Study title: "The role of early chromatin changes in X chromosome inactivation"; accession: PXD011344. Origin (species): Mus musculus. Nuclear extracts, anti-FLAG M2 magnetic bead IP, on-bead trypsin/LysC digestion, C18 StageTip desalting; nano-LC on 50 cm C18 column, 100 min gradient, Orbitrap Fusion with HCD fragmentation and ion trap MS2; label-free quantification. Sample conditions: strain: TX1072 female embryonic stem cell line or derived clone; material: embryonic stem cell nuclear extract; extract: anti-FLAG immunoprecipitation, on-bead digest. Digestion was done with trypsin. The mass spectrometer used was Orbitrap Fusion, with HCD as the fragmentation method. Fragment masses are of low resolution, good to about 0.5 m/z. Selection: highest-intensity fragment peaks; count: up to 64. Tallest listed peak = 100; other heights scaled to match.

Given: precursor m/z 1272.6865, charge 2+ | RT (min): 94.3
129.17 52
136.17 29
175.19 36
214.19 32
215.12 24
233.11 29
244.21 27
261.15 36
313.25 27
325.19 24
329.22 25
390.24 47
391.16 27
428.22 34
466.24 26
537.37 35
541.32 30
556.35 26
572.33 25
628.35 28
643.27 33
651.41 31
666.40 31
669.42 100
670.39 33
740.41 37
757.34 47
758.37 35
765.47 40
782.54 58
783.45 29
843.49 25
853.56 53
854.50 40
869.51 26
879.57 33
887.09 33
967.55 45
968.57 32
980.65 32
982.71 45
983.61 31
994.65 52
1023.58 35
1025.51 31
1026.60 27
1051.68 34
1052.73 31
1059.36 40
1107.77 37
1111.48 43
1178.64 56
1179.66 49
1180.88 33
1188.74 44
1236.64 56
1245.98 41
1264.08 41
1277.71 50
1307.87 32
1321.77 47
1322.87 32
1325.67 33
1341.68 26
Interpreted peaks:
* 175.19 = y1
* 214.19 = b3
* 313.25 = b4
* 428.22 = b5
* 466.24 = y4
* 556.35 = b6
* 651.41 = b7-H2O
* 666.40 = y6
* 669.42 = b7
* 670.39 = b7 13C
* 765.47 = y7
* 782.54 = b8
* 783.45 = b8 13C
* 853.56 = b9
* 994.65 = y9
* 1025.51 = b11
* 1059.36 = y20^2+
* 1178.64 = y11
* 1179.66 = y11 13C
* 1264.08 = precursor-H2O^2+
* 1277.71 = y12
Top candidate: AAAVDKLLAGDEIVAINDVSLSGFR (near certain, 99%)
Molecular formula: C112H186N30O37; Precursor mass error: -0.4 ppm; Intensity explained: 37%; Organism: Mus musculus; Stretches of unproven order: G10-D11, E12-I13, A15-I16, N17-D18, S20-L21, S22-F24